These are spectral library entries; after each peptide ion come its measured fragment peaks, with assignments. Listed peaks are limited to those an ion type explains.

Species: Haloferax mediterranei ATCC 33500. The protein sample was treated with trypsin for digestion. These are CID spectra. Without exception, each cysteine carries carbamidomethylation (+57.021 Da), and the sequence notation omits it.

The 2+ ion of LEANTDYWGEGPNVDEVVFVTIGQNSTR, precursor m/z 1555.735
74.058 6 imm. T
136.073 14 imm. Y
175.118 20 y1
276.160 15 y2
314.165 9 b3
363.200 18 y3
477.240 35 y4
494.184 8 internal NTDY
529.263 9 b5
605.309 11 y5
627.266 5 b6-NH3
644.295 18 b6
662.318 100 y6
775.399 22 y7
789.334 7 b7-H2O
790.321 13 b7-NH3
807.340 10 b7
858.443 5 y8-H2O
859.421 5 y8-NH3
876.451 84 y8
965.426 8 a8
975.517 32 y9
993.422 19 b8
1050.449 21 b9
1122.583 66 y10
1162.465 13 b10-NH3
1179.484 16 b10
1221.644 19 y11
1234.084 5 y22(2+)
1236.506 13 b11
1342.128 9 y24(2+)
1399.130 4 y25(2+)
1399.624 11 y25(2+) 13C
1434.659 12 y26(2+)
1449.753 14 y13
1546.734 21 parent-H2O(2+)
1547.227 54 parent-NH3(2+)
1564.770 15 y14
1644.669 6 b15-NH3
1661.729 5 b15
Match confidence: 0.99

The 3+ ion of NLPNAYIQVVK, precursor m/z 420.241
84.081 11 imm. K-NH3
86.095 100 imm. L/I
87.056 8 a1
101.069 24 imm. Q
129.101 7 y1-H2O
130.086 3 y1-NH3
136.076 71 imm. Y
200.139 60 a2
228.134 12 b2
283.138 39 internal PNA
345.247 38 y3
439.223 7 b4
473.300 9 y4
493.237 4 b5-NH3
507.777 22 y9-NH3(2+)
516.296 11 y9(2+)
586.389 29 y5
749.467 3 y6
Match confidence: 0.98

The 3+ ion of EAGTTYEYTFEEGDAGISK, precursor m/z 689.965
74.061 49 y1(2+)
84.045 34 imm. E-H2O
86.099 51 imm. L/I
101.107 30 imm. K
120.081 76 imm. F
136.076 100 imm. Y
147.113 17 y1
173.093 15 a2
183.073 24 b2-H2O
201.087 15 b2
234.145 85 y2
378.162 21 internal TFE
404.251 27 y4
577.269 27 y11(2+)
590.307 17 y6
647.334 49 y7
752.312 24 b7
758.368 13 y8-H2O
776.374 63 y8
888.399 12 y9-NH3
905.414 87 y9
915.365 24 b8
998.401 15 b9-H2O
1016.433 16 b9
1052.476 57 y10
1153.516 13 y11
Match confidence: 0.90

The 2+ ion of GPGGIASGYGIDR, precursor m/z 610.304
70.064 34 imm. P
127.085 100 a2
155.080 25 b2
175.115 23 y1
251.109 9 b4-H2O
269.121 85 b4
290.146 18 y2
325.186 14 internal PGGI
364.200 23 b5-H2O
382.206 54 b5
435.232 8 b6-H2O
453.242 59 b6
540.271 11 b7
581.789 13 y12(2+)
597.292 10 b8
601.304 15 parent-H2O(2+)
601.801 16 parent-NH3(2+)
606.276 9 y5-NH3
680.339 20 y6
767.364 53 y7
838.405 98 y8
1008.489 12 y10
1065.537 20 y11
Match confidence: 0.90